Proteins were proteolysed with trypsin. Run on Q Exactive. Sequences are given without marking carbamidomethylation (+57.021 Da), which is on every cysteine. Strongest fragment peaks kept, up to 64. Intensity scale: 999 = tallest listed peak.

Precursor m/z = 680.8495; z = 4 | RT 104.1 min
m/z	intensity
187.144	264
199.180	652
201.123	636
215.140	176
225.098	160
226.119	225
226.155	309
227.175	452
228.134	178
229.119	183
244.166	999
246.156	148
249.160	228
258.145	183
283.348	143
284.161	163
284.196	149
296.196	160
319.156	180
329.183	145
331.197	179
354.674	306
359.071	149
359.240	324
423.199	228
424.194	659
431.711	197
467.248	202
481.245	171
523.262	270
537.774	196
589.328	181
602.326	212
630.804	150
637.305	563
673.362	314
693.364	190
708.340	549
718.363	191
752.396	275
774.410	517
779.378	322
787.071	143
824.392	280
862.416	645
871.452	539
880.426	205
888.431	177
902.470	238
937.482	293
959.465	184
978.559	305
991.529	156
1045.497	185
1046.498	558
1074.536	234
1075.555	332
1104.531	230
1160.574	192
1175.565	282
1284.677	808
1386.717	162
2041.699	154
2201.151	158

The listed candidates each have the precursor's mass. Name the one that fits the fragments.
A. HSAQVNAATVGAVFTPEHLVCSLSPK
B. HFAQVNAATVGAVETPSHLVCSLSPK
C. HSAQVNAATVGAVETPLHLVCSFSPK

Answer: C
The number of matched b and y ions is 12 for A, 2 for B and 18 for C.

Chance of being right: 99%
Peaks accounted for: int(TV) (201.123), b2 (225.098), y2-H2O (226.155), int(QV) (228.134), int(VE) (229.119), y2 (244.166), int(TVG) (258.145), b6^2 (319.156), int(ATVG) (329.183), y3 (331.197), b7^2 (354.674), b4 (424.194), b9-H2O^2 (431.711), b10-H2O^2 (481.245), b5 (523.262), y9^2 (537.774), b6 (637.305), y12^2 (693.364), b7 (708.340), b8 (779.378), y7 (824.392), b9-H2O (862.416), y16^2 (871.452), b9 (880.426), y8 (937.482), y9 (1074.536), y11 (1284.677)